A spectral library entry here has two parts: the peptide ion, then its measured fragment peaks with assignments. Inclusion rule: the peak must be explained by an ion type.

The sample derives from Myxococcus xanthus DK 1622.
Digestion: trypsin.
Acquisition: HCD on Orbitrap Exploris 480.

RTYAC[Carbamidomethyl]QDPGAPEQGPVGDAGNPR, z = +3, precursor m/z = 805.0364
- 1120.4836   100 "b10"
- 647.3122   72 "y13++"
- 895.3735   52 "b7"
- 939.4659   40 "y10"
- 882.4415   38 "y9"
- 1293.6176   34 "y13"
- 686.3221   30 "y7"
- 355.1610   23 "int PEQ"
- 514.2731   19 "y5"
- 1092.4928   19 "a10"
- 441.7256   18 "y9++"
- 759.8648   15 "y16++"
- 1067.5171   13 "y11"
- 638.8035   13 "y13-NH3++"
- 525.2318   12 "b9++"
- 1049.4531   11 "b9"
- 272.1728   11 "y2"
- 1531.6558   10 "b14"
- 1050.4897   10 "y11-NH3"
- 780.3433   9 "b6"
- 629.3021   8 "y6"
- 638.3069   7 "y13-H2O++"
- 1346.5778   7 "b12"
- 766.3328   7 "b14++"
- 682.8329   6 "y14++"
- 560.7444   6 "b10++"
- 412.1830   6 "int PEQG"
- 1474.6335   6 "b13"
- 443.2360   6 "y4"
- 534.2610   6 "y11++"
- 1196.5541   6 "y12"
- 470.2364   6 "y10++"
- 785.3985   5 "y8"
- 254.1493   5 "int GPV"
- 448.1918   4 "b7++"
- 1276.5950   4 "y13-NH3"
- 492.2550   3 "b4"
- 440.2161   3 "int PVGDA"
P(correct): 0.99

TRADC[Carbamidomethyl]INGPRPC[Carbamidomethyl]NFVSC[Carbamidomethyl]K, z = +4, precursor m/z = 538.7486
- 604.2516   100 "b5"
- 718.3300   81 "y12++"
- 394.1767   76 "y3"
- 661.3107   53 "y11++"
- 493.2464   46 "y4"
- 444.2202   35 "b4"
- 756.8478   32 "b13++"
- 632.8027   29 "y10++"
- 748.3324   22 "b13-NH3++"
- 709.8144   20 "y12-NH3++"
- 307.1449   19 "y2"
- 717.3443   19 "b6"
- 640.3157   16 "y5"
- 689.3398   13 "a6"
- 562.7701   12 "b10-NH3++"
- 691.3154   12 "b12-NH3++"
- 699.8223   12 "b12++"
- 830.3781   11 "b14++"
- 302.6290   10 "b5++"
- 652.8010   8 "y11-NH3++"
- 576.2581   8 "a5"
P(correct): 0.90